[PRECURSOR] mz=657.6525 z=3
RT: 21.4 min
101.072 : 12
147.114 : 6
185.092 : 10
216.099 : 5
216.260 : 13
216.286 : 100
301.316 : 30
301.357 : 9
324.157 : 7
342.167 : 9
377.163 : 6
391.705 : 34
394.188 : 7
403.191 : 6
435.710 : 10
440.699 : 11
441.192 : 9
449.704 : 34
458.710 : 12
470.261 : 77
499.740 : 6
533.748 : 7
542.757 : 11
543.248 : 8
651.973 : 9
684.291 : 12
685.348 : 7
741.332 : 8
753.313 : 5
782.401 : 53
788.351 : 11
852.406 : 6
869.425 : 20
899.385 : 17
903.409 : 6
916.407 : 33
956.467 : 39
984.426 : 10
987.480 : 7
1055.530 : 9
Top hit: QEERGTSQVSSPSQPPEK
P(correct): 99%
Modifications: none
Molecular formula: C80H131N25O33
Monoisotopic mass: 1969.9341 Da
Bonds covered: 9 of 17
From protein: [F-actin]-monooxygenase MICAL3 (Mical3, Q8CJ19)
Residues: 1144-1161
Protein's organism: Mus musculus
Stretches of unproven order: Q1-R4, G5-S7, S13-Q14, P15-E17
Ions assigned: a1 at 101.072, y1 at 147.114, int. SP at 185.092, int. SQ at 216.099, y7++ at 391.705, b8-H2O++ at 449.704, b8++ at 458.710, y4 at 470.261, b10-H2O++ at 542.757, b4 at 543.248, precursor-NH3+++ at 651.973, b6-NH3 at 684.291, y6 at 685.348, y7 at 782.401, b7 at 788.351, y8-NH3 at 852.406, y8 at 869.425, b8-NH3 at 899.385, b8 at 916.407, y9 at 956.467, y10 at 1055.530

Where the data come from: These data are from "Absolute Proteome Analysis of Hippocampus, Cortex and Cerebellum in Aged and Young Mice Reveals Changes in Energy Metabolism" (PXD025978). Organism: Mus musculus. The sample: strain: C57BL/10J; extract: SDS lysate, MED FASP LysC and trypsin digest. enzyme=trypsin. Fragment spectra were generated by HCD and measured on Q Exactive HF.